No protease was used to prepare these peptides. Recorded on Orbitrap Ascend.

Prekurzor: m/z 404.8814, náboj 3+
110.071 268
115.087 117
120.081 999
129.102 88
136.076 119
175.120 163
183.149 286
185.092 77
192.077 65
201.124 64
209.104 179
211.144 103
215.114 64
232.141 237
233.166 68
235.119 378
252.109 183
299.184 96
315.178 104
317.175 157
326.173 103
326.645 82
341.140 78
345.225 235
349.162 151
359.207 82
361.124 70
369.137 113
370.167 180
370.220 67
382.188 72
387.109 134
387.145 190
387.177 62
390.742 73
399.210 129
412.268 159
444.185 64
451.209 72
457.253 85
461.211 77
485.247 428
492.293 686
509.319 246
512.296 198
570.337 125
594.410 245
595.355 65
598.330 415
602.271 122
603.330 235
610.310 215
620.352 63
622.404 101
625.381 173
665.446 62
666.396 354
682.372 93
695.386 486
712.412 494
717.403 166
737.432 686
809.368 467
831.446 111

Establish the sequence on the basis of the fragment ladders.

The 3+ precursor at m/z 404.8814 corresponds to a neutral mass of 1211.622 Da.

y series, read from the C-terminus, beginning at water plus a proton (19.018):
y1 175.120: +156.102 = R
y2 232.141: +57.021 = G
y3 345.225: +113.084 = L/I
y4 492.293: +147.068 = F
y5 620.352: +128.059 = Q
y6 717.403: +97.051 = P
y7 831.446: +114.043 = N
Subtract the last y ion from the whole peptide (MH+): 381.18 = an unassigned stretch

These singly charged ions give only part of the sequence: [381.18 Da]NPQFLGR. Any L could be I.

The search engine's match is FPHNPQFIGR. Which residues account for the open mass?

381.18 Da is FPH, whose residues add up to 381.180.
Its calculated mass is 1211.620 Da, and the precursor gives 1211.622.

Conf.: 99%
Fragment annotation: 110.071 -> imm. H, 120.081 -> imm. F, 175.120 -> y1, 215.114 -> y2-NH3, 232.141 -> y2, 345.225 -> y3, 349.162 -> PHN internal, 359.207 -> y6++, 382.188 -> b3, 399.210 -> parent-NH3+++, 492.293 -> y4, 603.330 -> y5-NH3, 620.352 -> y5, 717.403 -> y6, 831.446 -> y7